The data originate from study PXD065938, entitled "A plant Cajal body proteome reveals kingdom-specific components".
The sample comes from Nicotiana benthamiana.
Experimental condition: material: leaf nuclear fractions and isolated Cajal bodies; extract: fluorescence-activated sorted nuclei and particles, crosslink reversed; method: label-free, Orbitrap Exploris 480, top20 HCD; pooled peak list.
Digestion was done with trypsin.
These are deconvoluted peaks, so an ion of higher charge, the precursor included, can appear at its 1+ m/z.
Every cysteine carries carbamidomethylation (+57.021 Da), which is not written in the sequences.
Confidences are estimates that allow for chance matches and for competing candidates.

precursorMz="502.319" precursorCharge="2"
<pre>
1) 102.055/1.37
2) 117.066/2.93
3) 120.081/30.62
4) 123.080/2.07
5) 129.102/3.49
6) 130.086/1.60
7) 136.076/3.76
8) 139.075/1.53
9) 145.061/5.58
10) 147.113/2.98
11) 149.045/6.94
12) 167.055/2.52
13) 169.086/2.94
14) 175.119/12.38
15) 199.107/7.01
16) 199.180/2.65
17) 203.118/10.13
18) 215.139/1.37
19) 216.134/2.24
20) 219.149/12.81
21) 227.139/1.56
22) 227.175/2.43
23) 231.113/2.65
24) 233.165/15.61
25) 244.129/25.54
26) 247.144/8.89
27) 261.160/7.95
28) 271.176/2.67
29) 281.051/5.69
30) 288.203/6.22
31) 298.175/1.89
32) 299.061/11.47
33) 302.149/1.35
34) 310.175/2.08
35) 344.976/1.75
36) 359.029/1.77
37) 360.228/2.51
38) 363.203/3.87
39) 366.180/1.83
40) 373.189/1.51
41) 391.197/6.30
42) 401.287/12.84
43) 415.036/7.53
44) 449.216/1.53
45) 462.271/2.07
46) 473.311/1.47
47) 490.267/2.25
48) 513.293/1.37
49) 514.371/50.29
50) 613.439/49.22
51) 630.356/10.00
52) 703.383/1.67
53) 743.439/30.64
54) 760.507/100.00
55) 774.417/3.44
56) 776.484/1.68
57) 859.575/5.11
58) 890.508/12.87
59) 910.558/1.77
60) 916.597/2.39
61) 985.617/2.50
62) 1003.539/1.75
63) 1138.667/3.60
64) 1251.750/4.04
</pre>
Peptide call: SGVFVLLLR
Confidence in the match: confident, 99%
Monoisotopic mass: 1002.6226 Da; Bond coverage: 8 of 8
Explained peaks:
<pre>
1) 102.055/1.37 [?]
2) 117.066/2.93 [a2]
3) 120.081/30.62 [imm(F)]
4) 123.080/2.07 [?]
5) 129.102/3.49 [?]
6) 130.086/1.60 [?]
7) 136.076/3.76 [?]
8) 139.075/1.53 [?]
9) 145.061/5.58 [b2]
10) 147.113/2.98 [?]
11) 149.045/6.94 [?]
12) 167.055/2.52 [?]
13) 169.086/2.94 [?]
14) 175.119/12.38 [y1]
15) 199.107/7.01 [?]
16) 199.180/2.65 [internal LL-CO]
17) 203.118/10.13 [?]
18) 215.139/1.37 [?]
19) 216.134/2.24 [a3]
20) 219.149/12.81 [internal VF-CO]
21) 227.139/1.56 [?]
22) 227.175/2.43 [internal LL]
23) 231.113/2.65 [?]
24) 233.165/15.61 [?]
25) 244.129/25.54 [b3]
26) 247.144/8.89 [internal VF]
27) 261.160/7.95 [?]
28) 271.176/2.67 [y2-NH3]
29) 281.051/5.69 [?]
30) 288.203/6.22 [y2]
31) 298.175/1.89 [?]
32) 299.061/11.47 [?]
33) 302.149/1.35 [?]
34) 310.175/2.08 [?]
35) 344.976/1.75 [?]
36) 359.029/1.77 [?]
37) 360.228/2.51 [internal FVL]
38) 363.203/3.87 [a4]
39) 366.180/1.83 [?]
40) 373.189/1.51 [b4-H2O]
41) 391.197/6.30 [b4]
42) 401.287/12.84 [y3]
43) 415.036/7.53 [?]
44) 449.216/1.53 [?]
45) 462.271/2.07 [a5]
46) 473.311/1.47 [internal FVLL]
47) 490.267/2.25 [b5]
48) 513.293/1.37 [?]
49) 514.371/50.29 [y4]
50) 613.439/49.22 [y5]
51) 630.356/10.00 [?]
52) 703.383/1.67 [?]
53) 743.439/30.64 [?]
54) 760.507/100.00 [y6]
55) 774.417/3.44 [?]
56) 776.484/1.68 [?]
57) 859.575/5.11 [y7]
58) 890.508/12.87 [?]
59) 910.558/1.77 [?]
60) 916.597/2.39 [y8]
61) 985.617/2.50 [?]
62) 1003.539/1.75 [?]
63) 1138.667/3.60 [?]
64) 1251.750/4.04 [?]
</pre>